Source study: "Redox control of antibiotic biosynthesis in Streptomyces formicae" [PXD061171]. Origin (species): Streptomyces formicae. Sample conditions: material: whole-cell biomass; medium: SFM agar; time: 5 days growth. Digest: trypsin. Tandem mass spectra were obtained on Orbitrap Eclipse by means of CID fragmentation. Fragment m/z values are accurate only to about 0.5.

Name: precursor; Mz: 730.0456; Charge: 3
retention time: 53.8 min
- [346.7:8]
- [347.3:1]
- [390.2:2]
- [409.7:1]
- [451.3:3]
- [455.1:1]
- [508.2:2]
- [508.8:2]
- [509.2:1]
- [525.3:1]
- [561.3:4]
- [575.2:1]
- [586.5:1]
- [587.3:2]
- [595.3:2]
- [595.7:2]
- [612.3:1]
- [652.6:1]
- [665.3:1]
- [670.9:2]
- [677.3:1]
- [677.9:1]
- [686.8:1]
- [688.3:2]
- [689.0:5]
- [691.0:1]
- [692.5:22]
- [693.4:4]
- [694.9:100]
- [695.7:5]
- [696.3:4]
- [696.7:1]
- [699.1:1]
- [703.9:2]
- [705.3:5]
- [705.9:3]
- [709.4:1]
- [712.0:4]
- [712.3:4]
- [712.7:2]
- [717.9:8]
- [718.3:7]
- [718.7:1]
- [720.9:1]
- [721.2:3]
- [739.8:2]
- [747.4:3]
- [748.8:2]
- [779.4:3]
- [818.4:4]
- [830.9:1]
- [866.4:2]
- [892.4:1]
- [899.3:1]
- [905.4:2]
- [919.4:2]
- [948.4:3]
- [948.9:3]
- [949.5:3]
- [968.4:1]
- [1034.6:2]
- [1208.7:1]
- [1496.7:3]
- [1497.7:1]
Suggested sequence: [TMTpro]-IDDVATDSSNSSPSGK[TMTpro]
How sure: confident
Next best: none close
Modified residues: a TMTpro tag on the N-terminus and a TMTpro tag on K16; Molecular formula: C78[13C]14H152N20[15N]4O36; Precursor mass error: -0.1 ppm; Backbone bonds with an ion: 10 of 15; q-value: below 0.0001; Protein: Transcriptional regulator, TetR family (KY5_3332, A0A291Q976); Position in protein: 2-17; Observed mass: 2187.115 Da; Order not shown by the fragments: I1-V4, S9-N10, P13-S14
Matched peaks:
* 346.7 = y(4)²⁺
* 451.3 = y(1)
* 508.2 = y(2)
* 561.3 = b(8)²⁺
* 692.5 = y(4)
* 693.4 = y(4) iso1
* 696.3 = b(11)-H2O²⁺
* 705.3 = b(11)²⁺
* 712.3 = y(12)-H2O²⁺
* 721.2 = y(12)²⁺
* 747.4 = b(4)
* 779.4 = y(5)
* 818.4 = b(5)
* 866.4 = y(6)
* 919.4 = b(6)
* 1034.6 = b(7)
* 1496.7 = b(12)
* 1497.7 = b(12) iso1